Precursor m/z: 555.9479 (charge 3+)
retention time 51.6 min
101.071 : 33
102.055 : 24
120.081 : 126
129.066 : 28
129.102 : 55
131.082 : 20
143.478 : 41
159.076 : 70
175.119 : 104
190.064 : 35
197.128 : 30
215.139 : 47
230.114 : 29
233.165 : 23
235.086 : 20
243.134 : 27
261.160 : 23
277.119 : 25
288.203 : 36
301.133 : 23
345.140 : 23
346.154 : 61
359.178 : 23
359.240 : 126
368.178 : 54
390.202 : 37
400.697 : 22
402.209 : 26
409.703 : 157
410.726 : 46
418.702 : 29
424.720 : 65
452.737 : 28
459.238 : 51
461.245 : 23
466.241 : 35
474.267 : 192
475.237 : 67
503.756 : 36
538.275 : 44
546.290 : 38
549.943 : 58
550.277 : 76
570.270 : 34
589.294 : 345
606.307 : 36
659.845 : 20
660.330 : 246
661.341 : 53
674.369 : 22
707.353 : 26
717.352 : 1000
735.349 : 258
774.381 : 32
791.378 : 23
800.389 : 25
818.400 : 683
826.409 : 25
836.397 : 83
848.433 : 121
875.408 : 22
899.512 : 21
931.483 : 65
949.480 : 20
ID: C(+57.02)K(+57.02)LFEITGADDAIR (prob. 0.50); (+57.02)-C(+57.02)KLFEITGADDAIR (prob. 0.25)
The peaks do not settle the modification site.
Observed mass: 1664.822 Da
Fragment matches (best match): 175.12 y(1) +R, 288.20 y(2) +I, 359.24 y(3) +A, 474.27 y(4) +D, 589.29 y(5) +D, 660.33 y(6) +A, 717.35 y(7) +G, 359.18 y(7)²⁺, 818.40 y(8) +T, 409.70 y(8)²⁺, 931.48 y(9) +I, 466.24 y(9)²⁺, 346.15 b(2) +C(+57.02)K(+57.02), 459.24 b(3) +L, 606.31 b(4) +F, 735.35 b(5) +E, 368.18 b(5)²⁺, 848.43 b(6) +I, 424.72 b(6)²⁺, 949.48 b(7) +T, 503.76 b(8)²⁺ +G, 800.39 y(8)-H2O, 400.70 y(8)-H2O²⁺, 707.35 a(5), 549.94 p-H2O³⁺, 550.28 p-NH3³⁺, 101.07 int GA-CO, 129.07 int GA, 131.08 int TG-CO, 159.08 int TG, 197.13 int IT-H2O, 215.14 int IT, 230.11 int TGA, 233.17 int LF-CO, 243.13 int EI, 261.16 int LF, 277.12 int FE, 345.14 int TGAD, 390.20 int LFE, 102.06 immonium E, 120.08 immonium F

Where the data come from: Taxonomy: Caenorhabditis elegans. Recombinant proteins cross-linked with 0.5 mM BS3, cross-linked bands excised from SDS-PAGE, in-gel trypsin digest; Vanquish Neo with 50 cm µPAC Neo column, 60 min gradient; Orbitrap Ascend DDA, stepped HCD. Conditions of this sample: treatment: BS3 cross-linking; dose: 0.5 mM BS3; extract: in-gel trypsin digest of cross-linked bands. Proteolysis: trypsin. MS instrument: Orbitrap Ascend.